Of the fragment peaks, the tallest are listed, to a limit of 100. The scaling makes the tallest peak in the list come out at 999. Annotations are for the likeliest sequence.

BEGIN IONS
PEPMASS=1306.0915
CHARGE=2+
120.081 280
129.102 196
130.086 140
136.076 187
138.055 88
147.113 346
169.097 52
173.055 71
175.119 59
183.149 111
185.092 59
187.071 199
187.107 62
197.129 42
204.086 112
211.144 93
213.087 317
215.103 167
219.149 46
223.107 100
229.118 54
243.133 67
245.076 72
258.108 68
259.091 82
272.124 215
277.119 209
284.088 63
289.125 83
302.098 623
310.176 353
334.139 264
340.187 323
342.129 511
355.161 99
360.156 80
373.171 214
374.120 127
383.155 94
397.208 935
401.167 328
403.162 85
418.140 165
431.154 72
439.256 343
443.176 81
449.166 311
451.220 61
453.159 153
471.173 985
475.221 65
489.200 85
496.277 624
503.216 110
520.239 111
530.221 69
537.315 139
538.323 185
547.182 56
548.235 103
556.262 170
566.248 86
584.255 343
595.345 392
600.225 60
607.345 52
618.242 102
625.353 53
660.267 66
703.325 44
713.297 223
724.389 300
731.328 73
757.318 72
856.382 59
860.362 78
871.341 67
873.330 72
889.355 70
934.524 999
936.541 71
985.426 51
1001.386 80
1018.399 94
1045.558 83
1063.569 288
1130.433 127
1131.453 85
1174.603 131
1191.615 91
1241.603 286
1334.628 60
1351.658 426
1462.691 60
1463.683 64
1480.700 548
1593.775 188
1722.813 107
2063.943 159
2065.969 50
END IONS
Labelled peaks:
- 147.11: y_1
- 310.18: y_2
- 397.21: y_3
- 496.28: y_4
- 595.35: y_5
- 724.39: y_6
- 934.52: y_8
- 1063.57: y_9
- 1191.62: y_10
- 1351.66: y_11
- 1480.70: y_12
- 1593.78: y_13
- 1722.81: y_14
- 2063.94: y_17
- 215.10: b_2
- 272.12: b_3
- 401.17: b_4
- 548.24: b_5
- 889.36: b_8
- 1018.40: b_9
- 129.10: y_1-H2O
- 130.09: y_1-NH3
- 1045.56: y_9-H2O
- 1174.60: y_10-NH3
- 1334.63: y_11-NH3
- 1462.69: y_12-H2O
- 1463.68: y_12-NH3
- 383.16: b_4-H2O
- 530.22: b_5-H2O
- 871.34: b_8-H2O
- 187.11: a_2
- 373.17: a_4
- 520.24: a_5
- 173.06: internal DG
- 183.15: internal PI-CO
- 185.09: internal PD-CO
- 187.07: internal GE
- 211.14: internal PI
- 213.09: internal PD
- 229.12: internal EV
- 243.13: internal EI
- 245.08: internal DE
- 258.11: internal QE
- 259.09: internal EE
- 277.12: internal EF
- 284.09: internal DGE-H2O
- 302.10: internal DGE
- 334.14: internal GEF
- 340.19: internal EPI
- 342.13: internal PDE
- 355.16: internal QEP
- 360.16: internal FPD
- 374.12: internal DEE
- 403.16: internal IEC[Carbamidomethyl]
- 418.14: internal EC[Carbamidomethyl]Q
- 439.26: internal PIEV
- 449.17: internal DGEF
- 471.17: internal PDEE
- 489.20: internal EFPD
- 538.32: internal PIEVV
- 547.18: internal EC[Carbamidomethyl]QE
- 584.26: internal PDEEI
- 625.35: internal PIEVVS
- 713.30: internal PDEEIE
- 120.08: imm(F)
- 136.08: imm(Y)
Potential peptides:
#1 VDGEFPDEEIEC[Carbamidomethyl]QEPIEVVSYK, very high
PTMs: carbamidomethylation on C12
Calculated mass: 2610.1683 Da
Precursor error: +0.0 ppm
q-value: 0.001
Observed mass: 2610.168 Da
Order not shown by the fragments: V1-D2, P6-E8, P15-I16

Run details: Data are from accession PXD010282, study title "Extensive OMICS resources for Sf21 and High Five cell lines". Species in the dataset: Spodoptera frugiperda and Trichoplusia ni. Conditions of this sample: strain: Sf21; material: cells; extract: tryptic peptides, high pH reversed-phase prefractionated; method: MaxQuant Andromeda peak list, HCD FTMS. The peptides result from digestion with trypsin. Multiply charged fragments may be listed at their singly charged m/z, since the data were charge-deconvoluted.